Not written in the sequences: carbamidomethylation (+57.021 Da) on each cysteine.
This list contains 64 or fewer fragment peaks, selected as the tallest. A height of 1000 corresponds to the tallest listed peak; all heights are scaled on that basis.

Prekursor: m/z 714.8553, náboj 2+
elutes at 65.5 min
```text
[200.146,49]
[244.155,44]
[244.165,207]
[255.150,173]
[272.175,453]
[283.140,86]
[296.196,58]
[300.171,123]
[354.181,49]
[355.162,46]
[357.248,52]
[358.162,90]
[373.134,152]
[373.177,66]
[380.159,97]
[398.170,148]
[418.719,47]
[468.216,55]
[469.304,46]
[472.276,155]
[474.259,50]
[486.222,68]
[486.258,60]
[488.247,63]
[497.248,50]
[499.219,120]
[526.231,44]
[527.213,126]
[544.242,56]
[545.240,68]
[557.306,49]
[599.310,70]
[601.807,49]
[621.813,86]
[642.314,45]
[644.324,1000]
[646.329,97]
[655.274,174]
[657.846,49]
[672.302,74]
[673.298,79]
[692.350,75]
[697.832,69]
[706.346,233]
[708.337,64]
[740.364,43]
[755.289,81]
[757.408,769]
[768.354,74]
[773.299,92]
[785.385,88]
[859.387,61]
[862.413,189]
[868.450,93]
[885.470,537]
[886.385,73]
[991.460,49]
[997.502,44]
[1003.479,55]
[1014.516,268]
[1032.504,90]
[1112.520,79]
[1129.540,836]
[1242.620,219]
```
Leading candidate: unidentified
Neutral mass: 1427.696 Da

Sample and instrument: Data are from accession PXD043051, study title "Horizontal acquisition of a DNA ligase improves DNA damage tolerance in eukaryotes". The biological material was derived from Adineta vaga. Recorded for this sample: material: whole animal soluble protein extract. The protease used was trypsin. Run on timsTOF Pro.